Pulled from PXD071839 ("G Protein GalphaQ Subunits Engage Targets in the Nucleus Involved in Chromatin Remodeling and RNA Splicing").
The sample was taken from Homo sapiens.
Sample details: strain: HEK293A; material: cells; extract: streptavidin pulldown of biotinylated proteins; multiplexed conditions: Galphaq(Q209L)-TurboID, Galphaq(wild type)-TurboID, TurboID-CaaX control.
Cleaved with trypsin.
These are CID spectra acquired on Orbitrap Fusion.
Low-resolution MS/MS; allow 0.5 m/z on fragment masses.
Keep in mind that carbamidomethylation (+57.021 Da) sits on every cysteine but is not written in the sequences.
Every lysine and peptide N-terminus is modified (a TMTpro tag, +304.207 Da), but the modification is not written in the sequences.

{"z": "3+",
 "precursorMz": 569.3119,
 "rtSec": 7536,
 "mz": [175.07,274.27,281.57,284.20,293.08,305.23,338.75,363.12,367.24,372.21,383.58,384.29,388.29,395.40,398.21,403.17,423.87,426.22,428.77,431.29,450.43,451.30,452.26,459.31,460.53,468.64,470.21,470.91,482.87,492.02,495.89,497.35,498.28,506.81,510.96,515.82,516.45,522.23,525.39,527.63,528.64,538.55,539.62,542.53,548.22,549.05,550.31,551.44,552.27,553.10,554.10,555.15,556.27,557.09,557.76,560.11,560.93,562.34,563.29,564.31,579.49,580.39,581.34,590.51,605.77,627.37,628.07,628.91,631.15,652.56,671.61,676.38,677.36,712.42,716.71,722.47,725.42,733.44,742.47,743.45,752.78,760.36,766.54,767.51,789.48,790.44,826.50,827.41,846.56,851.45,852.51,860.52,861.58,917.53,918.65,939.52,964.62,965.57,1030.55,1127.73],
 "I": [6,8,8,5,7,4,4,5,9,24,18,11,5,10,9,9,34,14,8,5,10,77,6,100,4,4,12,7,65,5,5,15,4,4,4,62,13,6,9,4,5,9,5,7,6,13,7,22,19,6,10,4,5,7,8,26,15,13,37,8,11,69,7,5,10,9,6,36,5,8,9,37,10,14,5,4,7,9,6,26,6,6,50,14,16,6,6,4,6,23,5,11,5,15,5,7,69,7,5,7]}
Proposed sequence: ANQDLALLCEVR
Conf.: fairly confident, 90%
PTMs: only the fixed ones; Formula: C66[13C]7H125N19[15N]2O23S; Monoisotopic mass: 1704.9153 Da; Bond coverage: 8 of 11; Taxon: Homo sapiens; Order not shown by the fragments: A1-D4
Fragment ions:
* 175.07 = y1
* 274.27 = y2
* 395.40 = y6++
* 403.17 = y3
* 423.87 = b5++
* 450.43 = b6-H2O++
* 459.31 = b6++
* 515.82 = b7++
* 563.29 = y4
* 564.31 = y4 M+1
* 676.38 = y5
* 677.36 = y5 M+1
* 733.44 = b4
* 766.54 = b11++
* 789.48 = y6
* 790.44 = y6 M+1
* 846.56 = b5
* 860.52 = y7
* 861.58 = y7 M+1
* 917.53 = b6
* 918.65 = b6 M+1
* 1030.55 = b7